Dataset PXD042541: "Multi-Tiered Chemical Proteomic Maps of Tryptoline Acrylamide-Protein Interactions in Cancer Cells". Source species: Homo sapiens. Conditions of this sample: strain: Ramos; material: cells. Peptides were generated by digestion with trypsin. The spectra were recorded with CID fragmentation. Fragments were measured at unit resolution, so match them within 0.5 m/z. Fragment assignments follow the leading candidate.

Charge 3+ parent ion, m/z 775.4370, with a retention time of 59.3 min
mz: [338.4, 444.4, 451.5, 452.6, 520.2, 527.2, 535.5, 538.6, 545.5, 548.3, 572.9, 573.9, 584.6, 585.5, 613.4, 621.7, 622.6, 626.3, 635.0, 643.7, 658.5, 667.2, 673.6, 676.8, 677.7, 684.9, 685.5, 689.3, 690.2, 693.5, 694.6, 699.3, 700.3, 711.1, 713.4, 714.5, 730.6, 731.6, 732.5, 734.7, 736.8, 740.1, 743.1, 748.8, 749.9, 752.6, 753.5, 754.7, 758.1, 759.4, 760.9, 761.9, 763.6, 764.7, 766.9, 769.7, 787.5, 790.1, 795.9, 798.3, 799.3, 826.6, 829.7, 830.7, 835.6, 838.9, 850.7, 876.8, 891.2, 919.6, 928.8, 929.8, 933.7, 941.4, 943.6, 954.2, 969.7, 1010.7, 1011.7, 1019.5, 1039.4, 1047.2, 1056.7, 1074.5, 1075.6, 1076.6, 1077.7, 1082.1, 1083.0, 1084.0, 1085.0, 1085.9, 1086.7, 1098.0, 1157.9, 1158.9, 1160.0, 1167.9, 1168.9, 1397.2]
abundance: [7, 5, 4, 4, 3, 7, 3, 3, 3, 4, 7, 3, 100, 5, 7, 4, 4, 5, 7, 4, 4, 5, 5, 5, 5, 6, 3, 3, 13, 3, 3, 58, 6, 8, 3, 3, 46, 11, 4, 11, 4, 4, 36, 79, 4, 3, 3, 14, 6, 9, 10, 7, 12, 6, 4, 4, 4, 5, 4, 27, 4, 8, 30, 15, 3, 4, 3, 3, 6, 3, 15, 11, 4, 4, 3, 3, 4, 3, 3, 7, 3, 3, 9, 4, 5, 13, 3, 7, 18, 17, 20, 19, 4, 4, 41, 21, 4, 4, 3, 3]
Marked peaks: 545.5 (y5) | 673.6 (y6) | 730.6 (y7) | 829.7 (y8) | 928.8 (y9) | 1056.7 (y10) | 1157.9 (y11) | 693.5 (y13++) | 1167.9 (b7) | 584.6 (b7++) | 699.3 (b9++) | 748.8 (b10++) | 798.3 (b11++) | 826.6 (b12++) | 969.7 (b15++) | 658.5 (b3-NH3) | 690.2 (b9-H2O++) | 731.6 (y7 isotope) | 830.7 (y8 isotope) | 1158.9 (y11 isotope) | 1168.9 (b7 isotope)
Interpretation: (+304.21)-VRDTYLDTQVVGQTGVIR [99%]
Protein: Transcription elongation factor SPT5 (SUPT5H, O00267)
Observed mass: 2323.289 Da
Residues whose order the peaks leave open: V1-Y5, L6-D7, T14-G15, V16-R18